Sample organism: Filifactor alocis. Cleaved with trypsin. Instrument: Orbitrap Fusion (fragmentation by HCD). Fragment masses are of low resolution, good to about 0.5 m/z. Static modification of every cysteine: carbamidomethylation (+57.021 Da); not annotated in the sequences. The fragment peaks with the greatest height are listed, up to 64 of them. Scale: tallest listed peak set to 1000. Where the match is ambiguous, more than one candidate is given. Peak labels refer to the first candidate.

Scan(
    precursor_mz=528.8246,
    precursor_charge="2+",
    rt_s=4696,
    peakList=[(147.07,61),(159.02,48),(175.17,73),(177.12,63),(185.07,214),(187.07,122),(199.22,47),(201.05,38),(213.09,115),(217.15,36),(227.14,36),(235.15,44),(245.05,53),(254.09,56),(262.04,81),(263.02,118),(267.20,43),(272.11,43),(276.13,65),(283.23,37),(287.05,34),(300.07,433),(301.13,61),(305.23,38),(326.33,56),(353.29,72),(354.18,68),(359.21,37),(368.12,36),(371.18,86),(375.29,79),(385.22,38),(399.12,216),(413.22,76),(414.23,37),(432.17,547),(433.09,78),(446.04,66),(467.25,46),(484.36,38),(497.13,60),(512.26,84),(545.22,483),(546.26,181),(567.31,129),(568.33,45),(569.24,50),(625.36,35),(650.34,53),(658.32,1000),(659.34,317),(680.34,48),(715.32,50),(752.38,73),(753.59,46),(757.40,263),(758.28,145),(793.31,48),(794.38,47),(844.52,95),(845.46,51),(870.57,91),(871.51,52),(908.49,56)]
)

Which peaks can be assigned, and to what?
y1 +R 175.17
y2 +S 262.04
y3 +I 375.29
y4 +G 432.17
y5 +L 545.22
y6 +L 658.32
y7 +V 757.40
y8 +L 870.57
b2 +AD 187.07
b3 +L 300.07
b4 +V 399.12
b5 +L 512.26
b6 +L 625.36
y2-17 245.05
a2 159.02
a3 272.11
a4 371.18
y4+i 433.09
y5+i 546.26
y6+i 659.34
y7+i 758.28
y8+i 871.51

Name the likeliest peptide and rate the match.
ADLVLLGISR
Posterior probability: 99%
Close rivals: none